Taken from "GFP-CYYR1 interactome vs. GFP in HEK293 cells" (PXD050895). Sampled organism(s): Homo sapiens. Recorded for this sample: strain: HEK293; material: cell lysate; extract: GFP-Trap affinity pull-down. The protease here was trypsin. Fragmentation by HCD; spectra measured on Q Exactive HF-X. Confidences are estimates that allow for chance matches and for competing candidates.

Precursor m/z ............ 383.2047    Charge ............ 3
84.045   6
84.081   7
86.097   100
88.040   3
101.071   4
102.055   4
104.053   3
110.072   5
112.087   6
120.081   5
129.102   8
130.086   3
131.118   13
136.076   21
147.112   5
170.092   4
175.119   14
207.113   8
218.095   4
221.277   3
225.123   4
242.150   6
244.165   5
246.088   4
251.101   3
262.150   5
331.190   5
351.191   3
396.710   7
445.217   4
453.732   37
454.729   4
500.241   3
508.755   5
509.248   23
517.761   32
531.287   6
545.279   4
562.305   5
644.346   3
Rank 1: IQNMVSSGRR
Assignment confidence: confident
Elemental formula: C45H82N18O15S | Explained intensity: 70% | Cleavages seen: 6 of 9 | Protein's organism: Homo sapiens
Peak annotations:
84.045   6 = Q-NH3 immonium
84.081   7 = ?
86.097   100 = L/I immonium
88.040   3 = ?
101.071   4 = Q immonium
102.055   4 = ?
104.053   3 = M immonium
110.072   5 = ?
112.087   6 = R-NH3 immonium
120.081   5 = ?
129.102   8 = ?
130.086   3 = ?
131.118   13 = ?
136.076   21 = ?
147.112   5 = ?
170.092   4 = ?
175.119   14 = y1
207.113   8 = ?
218.095   4 = internal NM-CO
221.277   3 = ?
225.123   4 = b2-NH3
242.150   6 = b2
244.165   5 = ?
246.088   4 = internal NM
251.101   3 = ?
262.150   5 = ?
331.190   5 = y6^2
351.191   3 = ?
396.710   7 = y7^2
445.217   4 = y8-NH3^2
453.732   37 = y8^2
454.729   4 = ?
500.241   3 = ?
508.755   5 = y9-H2O^2
509.248   23 = y9-NH3^2
517.761   32 = y9^2
531.287   6 = ?
545.279   4 = y5-NH3
562.305   5 = y5
644.346   3 = y6-NH3